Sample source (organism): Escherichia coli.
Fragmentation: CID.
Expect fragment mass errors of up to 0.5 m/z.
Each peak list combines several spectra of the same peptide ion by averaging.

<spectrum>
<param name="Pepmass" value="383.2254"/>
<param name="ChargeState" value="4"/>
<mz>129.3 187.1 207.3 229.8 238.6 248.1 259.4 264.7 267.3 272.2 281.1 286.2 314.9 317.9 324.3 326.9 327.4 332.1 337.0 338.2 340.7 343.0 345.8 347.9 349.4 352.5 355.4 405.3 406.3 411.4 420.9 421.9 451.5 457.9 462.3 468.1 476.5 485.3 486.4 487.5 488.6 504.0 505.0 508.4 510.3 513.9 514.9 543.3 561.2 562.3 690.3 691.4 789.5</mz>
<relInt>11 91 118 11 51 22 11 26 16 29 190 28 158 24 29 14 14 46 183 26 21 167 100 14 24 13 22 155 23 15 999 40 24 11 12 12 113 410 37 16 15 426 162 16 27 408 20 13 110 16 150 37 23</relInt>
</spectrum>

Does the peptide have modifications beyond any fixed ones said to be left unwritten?
No, there is none to report.

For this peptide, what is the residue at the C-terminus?
Arginine (R)

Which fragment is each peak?
272.2: y_2 +PR; 314.9: y_5++ +TVR; 420.9: y_7++ +VI; 485.3: y_8++ +E; 513.9: y_9++ +G; 343.0: y_9+++; 405.3: b_3 +KFE; 504.0: b_4 +V; 561.2: b_5 +G; 690.3: b_6 +E; 345.8: b_6++; 789.5: b_7 +V; 510.3: y_4-NH3; 476.5: y_8-H2O++; 281.1: b_5++ or y_7+++; 406.3: b_3 iso1; 505.0: b_4 iso1; 562.3: b_5 iso1; 691.4: b_6 iso1

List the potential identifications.
KFEVGEVITVRPR
How sure: near certain, 99%